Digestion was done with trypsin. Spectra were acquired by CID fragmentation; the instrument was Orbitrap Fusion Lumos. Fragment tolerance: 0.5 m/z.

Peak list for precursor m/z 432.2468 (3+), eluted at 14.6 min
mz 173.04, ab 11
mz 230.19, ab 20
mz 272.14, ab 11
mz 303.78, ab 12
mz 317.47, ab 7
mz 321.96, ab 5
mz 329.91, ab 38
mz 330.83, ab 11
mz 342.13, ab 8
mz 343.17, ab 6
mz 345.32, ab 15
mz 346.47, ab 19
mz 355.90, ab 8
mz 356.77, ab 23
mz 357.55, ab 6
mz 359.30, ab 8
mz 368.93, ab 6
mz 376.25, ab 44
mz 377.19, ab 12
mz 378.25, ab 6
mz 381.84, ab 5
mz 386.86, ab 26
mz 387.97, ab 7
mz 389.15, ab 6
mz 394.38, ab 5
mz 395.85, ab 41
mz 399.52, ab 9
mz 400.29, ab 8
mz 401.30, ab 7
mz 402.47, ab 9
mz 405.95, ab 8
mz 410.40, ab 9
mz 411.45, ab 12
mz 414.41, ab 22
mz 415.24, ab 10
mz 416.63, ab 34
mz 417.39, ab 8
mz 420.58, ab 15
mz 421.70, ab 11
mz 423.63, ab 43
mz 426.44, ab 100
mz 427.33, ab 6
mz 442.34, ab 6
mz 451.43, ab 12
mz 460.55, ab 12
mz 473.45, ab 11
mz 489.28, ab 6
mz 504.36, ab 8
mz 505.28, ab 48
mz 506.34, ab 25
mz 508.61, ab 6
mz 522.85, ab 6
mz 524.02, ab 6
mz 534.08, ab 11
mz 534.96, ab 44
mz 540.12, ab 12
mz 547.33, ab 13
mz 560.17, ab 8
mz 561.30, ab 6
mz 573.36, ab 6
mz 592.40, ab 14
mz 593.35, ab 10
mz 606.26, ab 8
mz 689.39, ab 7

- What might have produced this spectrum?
  SDK(tmt)ETEK(tmt), 90%

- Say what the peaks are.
  y3++ at 303.78; b4++ at 345.32; y1 at 376.25; y1 isotope at 377.19; b5-H2O++ at 386.86; b5++ at 395.85; p-H2O+++ at 426.44; b6++ at 460.55; y2 at 505.28; y5++ at 547.33; b3 at 560.17; y3 at 606.26; b4 at 689.39